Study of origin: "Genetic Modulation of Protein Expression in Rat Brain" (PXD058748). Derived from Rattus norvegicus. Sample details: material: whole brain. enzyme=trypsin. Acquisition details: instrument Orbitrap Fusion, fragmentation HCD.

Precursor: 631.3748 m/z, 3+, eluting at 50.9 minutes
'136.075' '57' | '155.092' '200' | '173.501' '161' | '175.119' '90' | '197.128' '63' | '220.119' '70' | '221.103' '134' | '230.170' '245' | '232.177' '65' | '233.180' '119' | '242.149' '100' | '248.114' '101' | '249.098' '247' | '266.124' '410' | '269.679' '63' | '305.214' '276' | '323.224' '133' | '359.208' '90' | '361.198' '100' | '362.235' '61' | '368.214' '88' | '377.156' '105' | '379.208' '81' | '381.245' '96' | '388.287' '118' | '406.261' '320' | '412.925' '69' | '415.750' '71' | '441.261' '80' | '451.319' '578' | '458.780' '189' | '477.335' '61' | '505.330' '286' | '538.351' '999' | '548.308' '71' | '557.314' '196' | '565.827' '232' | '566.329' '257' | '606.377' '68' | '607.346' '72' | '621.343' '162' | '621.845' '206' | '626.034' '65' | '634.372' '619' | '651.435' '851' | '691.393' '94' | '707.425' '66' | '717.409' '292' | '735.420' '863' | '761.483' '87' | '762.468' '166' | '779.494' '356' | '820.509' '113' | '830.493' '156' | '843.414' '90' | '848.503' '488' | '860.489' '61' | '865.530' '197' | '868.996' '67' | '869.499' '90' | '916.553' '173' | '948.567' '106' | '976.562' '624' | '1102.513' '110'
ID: (+304.21)-TVETLQHQLSK(+304.21)
Certainty: 0.99
PTMs: a TMTpro tag on the N-terminus and a TMTpro tag on K11
Molecular formula: C71[13C]14H144N18[15N]4O25
Precursor error: +0.1 ppm
Matched intensity: 71%
Bonds covered: 10 of 10
Measured neutral mass: 1891.103 Da
Order taken from the database: none
Peak identities: 451.319 is y(1) | 538.351 is y(2) | 269.679 is y(2) 2+ | 651.435 is y(3) | 779.494 is y(4) | 916.553 is y(5) | 458.780 is y(5) 2+ | 406.261 is b(1) | 505.330 is b(2) | 634.372 is b(3) | 735.420 is b(4) | 848.503 is b(5) | 976.562 is b(6) | 557.314 is b(7) 2+ | 621.343 is b(8) 2+ | 761.483 is y(4)-H2O | 762.468 is y(4)-NH3 | 381.245 is y(4)-H2O 2+ | 717.409 is b(4)-H2O | 830.493 is b(5)-H2O | 548.308 is b(7)-H2O 2+ | 477.335 is a(2) | 606.377 is a(3) | 707.425 is a(4) | 820.509 is a(5) | 948.567 is a(6) | 242.149 is int. LQ | 266.124 is int. QH | 379.208 is int. LQH | 305.214 is intact tag | 621.845 is b(8) 2+ iso1